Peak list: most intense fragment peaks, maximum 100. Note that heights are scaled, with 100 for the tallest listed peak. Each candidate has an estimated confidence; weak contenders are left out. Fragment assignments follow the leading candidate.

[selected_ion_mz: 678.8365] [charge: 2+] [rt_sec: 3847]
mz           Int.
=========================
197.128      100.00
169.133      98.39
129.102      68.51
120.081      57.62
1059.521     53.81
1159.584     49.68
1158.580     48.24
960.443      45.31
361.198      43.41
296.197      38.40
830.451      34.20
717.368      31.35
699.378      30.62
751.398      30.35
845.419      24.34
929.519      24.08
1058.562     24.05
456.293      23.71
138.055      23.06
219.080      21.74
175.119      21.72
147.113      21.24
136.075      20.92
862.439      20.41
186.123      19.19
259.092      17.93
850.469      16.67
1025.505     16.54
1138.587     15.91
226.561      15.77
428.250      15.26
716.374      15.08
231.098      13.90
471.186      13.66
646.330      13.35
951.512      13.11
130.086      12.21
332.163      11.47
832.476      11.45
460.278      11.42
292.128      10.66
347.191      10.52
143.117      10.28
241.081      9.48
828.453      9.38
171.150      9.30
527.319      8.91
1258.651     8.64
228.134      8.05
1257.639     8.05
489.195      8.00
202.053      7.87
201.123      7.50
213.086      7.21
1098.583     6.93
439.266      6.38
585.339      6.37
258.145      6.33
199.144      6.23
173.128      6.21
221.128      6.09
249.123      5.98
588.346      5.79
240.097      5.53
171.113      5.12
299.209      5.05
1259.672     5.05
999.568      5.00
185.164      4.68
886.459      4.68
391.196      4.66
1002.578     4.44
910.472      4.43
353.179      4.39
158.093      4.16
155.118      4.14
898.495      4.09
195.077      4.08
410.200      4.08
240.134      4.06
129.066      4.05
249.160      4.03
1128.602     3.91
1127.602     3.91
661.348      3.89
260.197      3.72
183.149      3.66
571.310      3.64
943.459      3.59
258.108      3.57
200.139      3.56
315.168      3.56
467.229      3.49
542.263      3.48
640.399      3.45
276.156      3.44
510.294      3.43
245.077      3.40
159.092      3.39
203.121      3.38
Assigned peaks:
- imm F, 120.08
- y1-H2O, 129.10
- y1-NH3, 130.09
- imm Y, 136.08
- y1, 147.11
- a2, 231.10
- b2-H2O, 241.08
- y2-H2O, 258.15
- b2, 259.09
- y2, 276.16
- y3, 347.19
- y4, 460.28
- b4-H2O, 489.20
- y5-NH3, 571.31
- y6, 751.40
- y7, 850.47
- y8, 951.51
- y9, 1098.58
Peptide matches: {"EEFTVYQIAEK": "99%"}
Precursor error: -1.8 ppm
Bonds covered: 8 of 10
From protein: Monosaccharide ABC transporter ATP-binding protein, CUT2 family (Ferpe_1691, H9UE06)
Protein positions: 246-256
Protein's organism: Fervidobacterium pennivorans

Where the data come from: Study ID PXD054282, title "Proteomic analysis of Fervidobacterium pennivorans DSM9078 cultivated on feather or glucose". The sample was taken from Fervidobacterium pennivorans DSM 9078. Enzymatic digestion was performed using trypsin. Recorded on Orbitrap Exploris 480.